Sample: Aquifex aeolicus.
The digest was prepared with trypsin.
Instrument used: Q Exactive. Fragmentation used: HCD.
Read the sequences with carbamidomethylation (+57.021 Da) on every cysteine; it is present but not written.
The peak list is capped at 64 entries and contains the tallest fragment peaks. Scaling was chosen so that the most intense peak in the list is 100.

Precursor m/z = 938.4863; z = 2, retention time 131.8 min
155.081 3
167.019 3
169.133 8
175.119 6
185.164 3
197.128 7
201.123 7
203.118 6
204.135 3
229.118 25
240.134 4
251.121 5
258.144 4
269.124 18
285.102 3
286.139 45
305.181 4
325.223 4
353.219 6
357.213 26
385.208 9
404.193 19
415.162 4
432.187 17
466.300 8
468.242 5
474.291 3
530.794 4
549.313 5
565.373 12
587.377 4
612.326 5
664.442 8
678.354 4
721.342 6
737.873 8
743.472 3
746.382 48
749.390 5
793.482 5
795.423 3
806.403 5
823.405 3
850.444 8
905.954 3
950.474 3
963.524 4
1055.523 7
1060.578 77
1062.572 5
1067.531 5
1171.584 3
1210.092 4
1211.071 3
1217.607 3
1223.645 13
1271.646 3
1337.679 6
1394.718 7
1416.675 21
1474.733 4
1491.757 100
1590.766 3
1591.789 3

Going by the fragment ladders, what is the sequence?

The 2+ precursor ion, m/z 938.4863, has neutral mass 1874.958 Da.

The y ladder begins at 19.018 (water plus a proton) and is read from the C-terminus:
y1 175.119: +156.101 = R
y? 549.313: +374.194 = an open gap
y? 678.354: +129.041 = E
y? 749.390: +71.036 = A
y? 850.444: +101.054 = T
y? 963.524: +113.080 = L/I
y? 1060.578: +97.054 = P
y? 1223.645: +163.067 = Y
y? 1337.679: +114.034 = N
y? 1394.718: +57.039 = G
y? 1491.757: +97.039 = P
From the last y ion to the whole peptide (MH+): 384.21 = an open gap

Reading from the N-terminal end, the b series starts at a proton (1.007):
b2 229.118: +228.111 = a mass that would fit D + L/I, or E + V, or M + P
b3 286.139: +57.021 = G
b4 385.208: +99.069 = V

Together the steps give [228.111]GVPGNYPLTAE[374.194]R, with each open stretch written as its mass. L is written for L/I.

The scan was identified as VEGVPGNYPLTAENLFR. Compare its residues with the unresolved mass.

The gap of 228.111 is VE, calculated 228.111.
The gap of 374.194 is NLF, calculated 374.195.
Whole peptide: calculated 1874.953 Da, measured 1874.958.

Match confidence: very strong, 99%
Peak labels:
m/z 1491.757: y13
m/z 1060.578: y9
m/z 746.382: y13^2+
m/z 286.139: b3
m/z 357.213: a4
m/z 229.118: b2
m/z 269.124: internal PGN
m/z 432.187: internal PGNY
m/z 1223.645: y10
m/z 385.208: b4
m/z 850.444: y7
m/z 737.873: y13-NH3^2+
m/z 169.133: internal VP-CO
m/z 201.123: a2
m/z 1394.718: y12
m/z 197.128: internal VP
m/z 1337.679: y11
m/z 175.119: y1
m/z 549.313: y4
m/z 749.390: y6
m/z 612.326: y10^2+
m/z 1474.733: y13-NH3
m/z 258.144: a3
m/z 530.794: y9^2+
m/z 963.524: y8
m/z 678.354: y5
m/z 155.081: internal PG